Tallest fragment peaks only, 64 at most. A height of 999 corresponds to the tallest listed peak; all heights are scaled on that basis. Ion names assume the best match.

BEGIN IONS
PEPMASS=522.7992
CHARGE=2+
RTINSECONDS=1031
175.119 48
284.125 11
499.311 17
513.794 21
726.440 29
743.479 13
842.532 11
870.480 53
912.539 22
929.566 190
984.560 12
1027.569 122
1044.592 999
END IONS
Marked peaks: y1 +R = 175.12; y7 = 842.53; y8 +S = 929.57; b8 = 870.48; y4-NH3 = 499.31; y6-NH3 = 726.44; y8-NH3 = 912.54; b3-H2O = 284.13; prec-H2O 2+ = 513.79; prec = 1044.59
Peptide candidates:
#1 DSVNIGRKR | probable
Modifications: none | Formula: C42H77N17O14 | Monoisotopic mass: 1043.5836 Da | Mass error: +0.2 ppm | Intensity explained: 90% | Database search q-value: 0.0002 | Neutral mass: 1043.584 Da | Order not shown by the fragments: V3-K8

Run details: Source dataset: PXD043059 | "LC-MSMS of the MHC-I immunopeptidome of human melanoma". The sample under study is from Homo sapiens. The sample: extract: MHC class I immunoprecipitated peptides. The peptides under study were measured in the absence of a protease digestion step. Mass spectrometer: orbitrap.